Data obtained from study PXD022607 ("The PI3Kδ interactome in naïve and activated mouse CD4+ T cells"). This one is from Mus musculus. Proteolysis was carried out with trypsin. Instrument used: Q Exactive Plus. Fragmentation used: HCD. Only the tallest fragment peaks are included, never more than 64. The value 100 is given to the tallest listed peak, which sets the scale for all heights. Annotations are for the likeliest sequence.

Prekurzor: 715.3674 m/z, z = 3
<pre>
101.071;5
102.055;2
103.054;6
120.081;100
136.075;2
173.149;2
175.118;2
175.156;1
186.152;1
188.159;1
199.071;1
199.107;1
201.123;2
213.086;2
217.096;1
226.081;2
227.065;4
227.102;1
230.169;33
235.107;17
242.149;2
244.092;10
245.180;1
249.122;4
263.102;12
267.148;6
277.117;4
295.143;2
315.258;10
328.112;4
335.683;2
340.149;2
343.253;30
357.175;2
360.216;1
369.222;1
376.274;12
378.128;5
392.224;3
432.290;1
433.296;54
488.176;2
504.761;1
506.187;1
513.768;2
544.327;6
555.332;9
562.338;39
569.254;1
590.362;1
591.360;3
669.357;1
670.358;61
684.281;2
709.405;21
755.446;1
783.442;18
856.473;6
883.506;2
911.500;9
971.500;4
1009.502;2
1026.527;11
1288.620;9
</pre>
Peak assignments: y1 at 376.274, y2 at 433.296, y3 at 562.338, y4 at 709.405, y5 at 856.473, y6 at 971.500, b1 at 343.253, b3 at 555.332, b4 at 670.358, b5 at 783.442, b6 at 911.500, b7 at 1026.527, b9 at 1288.620, y3-H2O at 544.327, b7-NH3 at 1009.502, a1 at 315.258, a5 at 755.446, a6 at 883.506, internal PD at 213.086, internal DF-CO at 235.107, internal LQ at 242.149, internal QD at 244.092, internal FE-CO at 249.122, internal DF at 263.102, internal FF-CO at 267.148, internal FE at 277.117, internal FF at 295.143, internal PDD at 328.112, internal DLQ at 357.175, internal DFD at 378.128, internal QDFD at 506.187, internal PDDLQ at 569.254, internal PDDLQD at 684.281, immonium Q at 101.071, immonium E at 102.055, immonium F at 120.081, cleaved tag at 230.169
Best candidate: [+229.1629]-LPDDLQDFDFFEGK[+229.1629] - 0.99
Formula: C94[13C]8H148N18[15N]2O30
Calculated monoisotopic mass: 2143.0879 Da
Precursor mass error: -3.5 ppm
Explained intensity: 91%
Bonds covered: 12 of 13
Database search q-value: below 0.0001
Protein: INO80 complex subunit D (Ino80d, Q66JY2)
Protein's organism: Mus musculus
Measured neutral mass: 2143.080 Da
Residues whose order the peaks leave open: P2-D3